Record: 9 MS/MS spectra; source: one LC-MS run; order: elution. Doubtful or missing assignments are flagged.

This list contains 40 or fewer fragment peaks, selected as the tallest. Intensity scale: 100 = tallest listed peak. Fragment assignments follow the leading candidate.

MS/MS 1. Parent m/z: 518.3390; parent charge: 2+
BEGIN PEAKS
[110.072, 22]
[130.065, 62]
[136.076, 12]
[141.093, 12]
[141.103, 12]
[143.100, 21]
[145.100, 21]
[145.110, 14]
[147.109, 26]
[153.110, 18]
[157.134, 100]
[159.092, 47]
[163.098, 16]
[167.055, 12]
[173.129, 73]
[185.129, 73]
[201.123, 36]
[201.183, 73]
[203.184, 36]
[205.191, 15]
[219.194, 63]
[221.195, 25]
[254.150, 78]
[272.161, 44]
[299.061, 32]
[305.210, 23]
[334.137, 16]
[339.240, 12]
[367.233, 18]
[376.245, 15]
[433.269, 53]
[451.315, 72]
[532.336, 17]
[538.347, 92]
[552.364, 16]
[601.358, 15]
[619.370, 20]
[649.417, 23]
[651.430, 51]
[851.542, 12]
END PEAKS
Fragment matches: y1+ 451.315, y2+ 538.347, y3+ 651.430, y5+ 851.542, b2+ 185.129, b3+ 272.161, b3-H2O+ 254.150, b4-H2O+ 367.233, a2+ 157.134, intact tag 305.210
Peptide call: AISIISK(+304.21)
Confidence in the match: 95%
Precursor error: -0.8 ppm

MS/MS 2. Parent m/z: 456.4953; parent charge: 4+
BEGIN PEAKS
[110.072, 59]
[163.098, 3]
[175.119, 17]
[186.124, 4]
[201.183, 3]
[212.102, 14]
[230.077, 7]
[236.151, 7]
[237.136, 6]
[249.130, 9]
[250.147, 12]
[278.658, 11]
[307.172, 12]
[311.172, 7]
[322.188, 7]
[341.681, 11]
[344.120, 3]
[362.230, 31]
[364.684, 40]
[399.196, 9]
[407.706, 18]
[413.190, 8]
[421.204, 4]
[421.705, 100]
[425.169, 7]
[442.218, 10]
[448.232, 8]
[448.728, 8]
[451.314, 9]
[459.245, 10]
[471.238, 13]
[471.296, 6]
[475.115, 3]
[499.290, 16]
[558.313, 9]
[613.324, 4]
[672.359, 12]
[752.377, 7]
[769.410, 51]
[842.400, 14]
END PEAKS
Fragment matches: y1+ 175.119, y2+ 322.188, y3+ 459.245, y4+ 558.313, y5+ 672.359, y6+ 769.410, b1+ 362.230, b2+ 499.290, b2++ 250.147, b3++ 278.658, b4+ 613.324, b4++ 307.172, b5++ 364.684, b6+ 842.400, b6++ 421.705, b7++ 471.238, y3-NH3+ 442.218, y6-NH3+ 752.377, b6-NH3++ 413.190, a2+ 471.296, int(PN) 212.102, int(N(+0.98)N) 230.077, int(VH) 237.136, int(PNV) 311.172, int(GGN(+0.98)N) 344.120, int(PNVH) 448.232, H immonium 110.072
Peptide call: (+304.21)-GHGGN(+0.98)NVIPNVHFR
Confidence in the match: 70%
Other candidates: (+304.21)-GHGGNN(+0.98)VIPNVHFR [30%]
Same sequence; the site is what is uncertain.

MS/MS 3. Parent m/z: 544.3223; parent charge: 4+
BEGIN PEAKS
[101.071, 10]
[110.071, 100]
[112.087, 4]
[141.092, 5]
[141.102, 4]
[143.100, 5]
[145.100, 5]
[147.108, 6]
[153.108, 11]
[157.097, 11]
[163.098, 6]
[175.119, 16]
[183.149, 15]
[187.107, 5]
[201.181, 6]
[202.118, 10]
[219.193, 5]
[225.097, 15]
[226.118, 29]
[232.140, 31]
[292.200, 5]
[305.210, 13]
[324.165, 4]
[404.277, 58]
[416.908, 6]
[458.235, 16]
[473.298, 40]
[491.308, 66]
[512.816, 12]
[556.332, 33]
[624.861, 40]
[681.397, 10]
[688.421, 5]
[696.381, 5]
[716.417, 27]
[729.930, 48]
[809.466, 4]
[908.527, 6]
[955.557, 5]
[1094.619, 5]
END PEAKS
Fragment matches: y1+ 175.119, y2+ 232.140, y4+ 458.235, y9++ 512.816, y10++ 556.332, y11++ 624.861, y11+++ 416.908, y12++ 681.397, y13++ 729.930, b1+ 404.277, b2+ 491.308, b4+ 716.417, y6-NH3+ 696.381, y7-NH3+ 809.466, y8-NH3+ 908.527, y10-NH3+ 1094.619, b2-H2O+ 473.298, int(SV) 187.107, int(HS) 225.097, int(PQ) 226.118, int(HSV) 324.165, Q immonium 101.071, H immonium 110.071, R-NH3 immonium 112.087, intact tag 305.210
Peptide call: (+304.21)-VSPQPIHSVVIVRPEGR
Confidence in the match: 99%
Precursor error: -1.7 ppm

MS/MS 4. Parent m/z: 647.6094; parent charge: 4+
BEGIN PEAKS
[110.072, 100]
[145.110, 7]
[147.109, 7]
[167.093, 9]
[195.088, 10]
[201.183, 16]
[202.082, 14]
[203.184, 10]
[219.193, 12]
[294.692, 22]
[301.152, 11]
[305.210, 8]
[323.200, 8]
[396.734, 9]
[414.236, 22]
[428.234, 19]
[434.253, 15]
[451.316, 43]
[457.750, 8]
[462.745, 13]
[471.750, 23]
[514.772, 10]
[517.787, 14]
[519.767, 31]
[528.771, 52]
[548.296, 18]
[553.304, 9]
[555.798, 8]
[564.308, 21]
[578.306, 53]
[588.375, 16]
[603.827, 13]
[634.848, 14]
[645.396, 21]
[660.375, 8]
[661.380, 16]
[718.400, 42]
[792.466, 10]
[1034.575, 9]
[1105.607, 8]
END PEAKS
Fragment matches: y1+ 451.316, y2+ 588.375, y2++ 294.692, y3+ 645.396, y3++ 323.200, y4+ 792.466, y4++ 396.734, y8+ 1034.575, y8++ 517.787, y9+ 1105.607, y9++ 553.304, y10++ 603.827, y11++ 660.375, b1+ 434.253, b2+ 548.296, b3+ 661.380, b4+ 718.400, b5++ 428.234, b6++ 471.750, b7++ 528.771, b8++ 578.306, b9++ 634.848, b6-H2O++ 462.745, b7-H2O++ 519.767, int(GH-CO) 167.093, int(GH) 195.088, int(SN) 202.082, int(SNV) 301.152, int(SNVI) 414.236, H immonium 110.072, intact tag 305.210
Peptide call: (+304.21)-ENLGHSNVILTAGGGAFGHK(+304.21)
Confidence in the match: 99%
Precursor error: -1.7 ppm

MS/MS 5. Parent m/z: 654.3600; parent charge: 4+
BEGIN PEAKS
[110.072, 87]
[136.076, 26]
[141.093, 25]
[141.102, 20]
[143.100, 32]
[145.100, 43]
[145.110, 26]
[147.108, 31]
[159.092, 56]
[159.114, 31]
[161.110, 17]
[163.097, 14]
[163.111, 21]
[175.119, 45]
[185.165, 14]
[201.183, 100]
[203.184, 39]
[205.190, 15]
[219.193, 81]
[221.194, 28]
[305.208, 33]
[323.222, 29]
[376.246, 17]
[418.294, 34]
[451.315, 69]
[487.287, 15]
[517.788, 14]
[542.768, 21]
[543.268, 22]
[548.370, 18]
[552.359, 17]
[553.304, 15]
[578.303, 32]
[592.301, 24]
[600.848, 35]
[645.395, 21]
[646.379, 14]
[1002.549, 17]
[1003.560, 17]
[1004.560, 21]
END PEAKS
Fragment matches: y1+ 175.119, y8+ 1002.549, b1+ 376.246, b9++ 487.287, b11++ 600.848, y8+ isotope 1003.560, y8+ 2nd isotope 1004.560
Peptide call: (+304.21)-AGRGGGAAARATAAPAFRPLGC(+57.02)PR as its M+1 isotope
Confidence in the match: 60%

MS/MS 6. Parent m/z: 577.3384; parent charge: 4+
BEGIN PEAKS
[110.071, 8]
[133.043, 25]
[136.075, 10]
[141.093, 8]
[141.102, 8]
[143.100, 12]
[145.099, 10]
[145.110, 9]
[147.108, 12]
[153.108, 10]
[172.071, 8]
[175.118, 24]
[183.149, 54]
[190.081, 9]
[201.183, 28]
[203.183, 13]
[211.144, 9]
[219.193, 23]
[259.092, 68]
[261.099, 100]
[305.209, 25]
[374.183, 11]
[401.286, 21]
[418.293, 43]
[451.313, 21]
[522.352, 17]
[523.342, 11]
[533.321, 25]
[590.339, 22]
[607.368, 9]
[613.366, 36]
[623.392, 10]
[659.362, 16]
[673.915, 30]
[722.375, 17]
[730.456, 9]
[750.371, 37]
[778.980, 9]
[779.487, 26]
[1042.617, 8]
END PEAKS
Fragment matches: y1+ 175.118, y3+ 401.286, y5+ 613.366, y6++ 523.342, y8++ 623.392, y9++ 673.915, y10++ 730.456, y11++ 778.980, b1+ 418.293, b2+ 533.321, b3+ 590.339, b4+ 750.371, a4+ 722.375, C(cam) immonium 133.043, intact tag 305.209
Peptide call: (+304.21)-IN(+0.98)GC(+57.02)PITTVK(+304.21)PDILR
Confidence in the match: 99%
Precursor error: -1.9 ppm

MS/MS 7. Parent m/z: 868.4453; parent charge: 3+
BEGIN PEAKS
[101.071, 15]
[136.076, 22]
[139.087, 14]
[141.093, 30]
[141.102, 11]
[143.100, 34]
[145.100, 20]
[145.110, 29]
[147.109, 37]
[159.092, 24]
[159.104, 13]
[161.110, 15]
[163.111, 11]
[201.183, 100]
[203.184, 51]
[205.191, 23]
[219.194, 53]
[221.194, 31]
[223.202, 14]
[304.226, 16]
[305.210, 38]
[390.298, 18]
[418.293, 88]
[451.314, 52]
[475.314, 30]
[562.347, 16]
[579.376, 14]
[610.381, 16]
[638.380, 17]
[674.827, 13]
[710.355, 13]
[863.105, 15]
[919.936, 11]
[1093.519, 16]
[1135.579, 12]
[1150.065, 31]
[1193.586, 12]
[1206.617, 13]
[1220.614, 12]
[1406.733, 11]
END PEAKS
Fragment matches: y1+ 451.314, y2+ 579.376, y17++ 1093.519, b1+ 418.293, b2+ 475.314, b3+ 638.380, b9+ 1220.614, y2-NH3+ 562.347, a1+ 390.298, a3+ 610.381, Q immonium 101.071, Y immonium 136.076, W immonium 159.092, intact tag 305.210
Peptide call: (+304.21)-LGYTGESSVQAASFNWQK(+304.21) plus a sodium ion in place of a proton (+21.982 Da), site not determined
Confidence in the match: 40%

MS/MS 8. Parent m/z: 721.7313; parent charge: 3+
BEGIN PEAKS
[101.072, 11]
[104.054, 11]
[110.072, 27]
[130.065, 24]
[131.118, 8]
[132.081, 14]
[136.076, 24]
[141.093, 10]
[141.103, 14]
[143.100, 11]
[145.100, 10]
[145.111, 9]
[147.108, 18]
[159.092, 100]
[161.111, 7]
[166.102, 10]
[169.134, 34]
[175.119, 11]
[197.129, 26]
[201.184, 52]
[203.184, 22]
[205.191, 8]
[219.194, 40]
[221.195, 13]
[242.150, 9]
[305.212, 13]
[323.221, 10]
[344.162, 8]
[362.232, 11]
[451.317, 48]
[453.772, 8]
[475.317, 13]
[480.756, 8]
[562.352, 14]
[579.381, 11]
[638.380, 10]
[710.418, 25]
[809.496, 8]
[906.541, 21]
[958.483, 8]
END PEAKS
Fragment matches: y1+ 451.317, y2+ 579.381, y3+ 710.418, y4+ 809.496, y5+ 906.541, y5++ 453.772, b2+ 242.150, b9+ 958.483, y2-NH3+ 562.352, Q immonium 101.072, M immonium 104.054, W immonium 159.092, intact tag 305.212
Peptide call: LQGTLTSQEIWPVMQK(+304.21)
Confidence in the match: 90%
Precursor error: +0.4 ppm

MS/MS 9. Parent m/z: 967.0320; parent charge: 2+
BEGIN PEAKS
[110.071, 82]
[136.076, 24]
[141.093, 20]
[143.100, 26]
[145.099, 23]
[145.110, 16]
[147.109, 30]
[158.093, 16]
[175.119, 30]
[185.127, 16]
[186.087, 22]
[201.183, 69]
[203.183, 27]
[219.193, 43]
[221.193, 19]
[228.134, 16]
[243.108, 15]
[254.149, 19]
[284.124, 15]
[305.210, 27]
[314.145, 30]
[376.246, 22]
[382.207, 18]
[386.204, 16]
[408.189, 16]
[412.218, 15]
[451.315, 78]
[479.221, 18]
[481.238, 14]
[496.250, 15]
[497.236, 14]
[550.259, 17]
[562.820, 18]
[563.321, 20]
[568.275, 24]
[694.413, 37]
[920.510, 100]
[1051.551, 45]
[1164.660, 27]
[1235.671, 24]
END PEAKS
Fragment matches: y1+ 451.315, y3+ 694.413, y5+ 920.510, y6+ 1051.551, y7+ 1164.660, y8+ 1235.671, b4+ 386.204, b3-H2O+ 254.149, b6-H2O+ 496.250, b6-NH3+ 497.236, b7-NH3+ 568.275, int(NAG) 243.108, int(PEG) 284.124, int(NAGA) 314.145, intact tag 305.210
Peptide call: ASLNAGAIAIMPEGWK(+304.21)
Confidence in the match: 90%
Precursor error: +2.5 ppm

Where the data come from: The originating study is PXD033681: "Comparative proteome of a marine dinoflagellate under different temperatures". The sample was sourced from Prorocentrum donghaiense. The study asks how temperature changes the proteome of the marine dinoflagellate Prorocentrum donghaiense. Cultures were acclimated semi-continuously at 19, 22, 25 and 28 °C, and two biological replicates per temperature were combined in one iTRAQ 8-plex set that was fractionated before LC-MS/MS. Sample conditions: material: cells; medium: K medium in filtered seawater (30 psu); itraq mix: 19, 22, 25 and 28 °C, two biological replicates each. The digestion used trypsin. MS2 spectra: HCD, acquired on Q Exactive.